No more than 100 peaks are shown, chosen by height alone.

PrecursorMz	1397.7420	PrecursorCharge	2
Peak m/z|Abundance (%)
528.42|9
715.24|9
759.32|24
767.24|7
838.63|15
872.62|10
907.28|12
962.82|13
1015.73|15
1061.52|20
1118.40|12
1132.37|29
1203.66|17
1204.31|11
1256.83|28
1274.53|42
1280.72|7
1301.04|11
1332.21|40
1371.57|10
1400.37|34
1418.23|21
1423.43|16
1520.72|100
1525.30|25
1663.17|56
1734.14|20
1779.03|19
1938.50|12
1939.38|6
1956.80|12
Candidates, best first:
- [Acetyl]-AFLADPSAFVAAAPVAAATTAAPAAAAAPAK: 0.35
Observed mass: 2793.469 Da
Annotation: y(6) (528.42) | y(9) (767.24) | y(10) (838.63) | y(18) (1520.72) | y(20) (1663.17) | y(21) (1734.14) | y(26) 2+ (1118.40) | b(10) (1061.52) | b(11) (1132.37) | b(12) (1203.66) | b(13) (1274.53) | b(14) (1371.57) | b(21) (1956.80) | y(30)-H2O 2+ (1332.21) | b(13)-H2O (1256.83)

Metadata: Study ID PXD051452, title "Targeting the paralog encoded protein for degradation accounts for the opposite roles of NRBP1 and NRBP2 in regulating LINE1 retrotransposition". Derived from Homo sapiens. The study asks how the paralogous pseudokinases NRBP1 and NRBP2 regulate LINE1 retrotransposition. Endogenous NRBP1/2 was immunoprecipitated from MCF-7 cells with an antibody recognising both proteins and compared with a normal rabbit IgG control, in three replicates, to define the interactome. Conditions of this sample: strain: MCF-7; material: cells; extract: immunoprecipitate, in-gel trypsin digest. The proteins had been digested by trypsin. The fragment scans are low resolution (about ±0.5 m/z).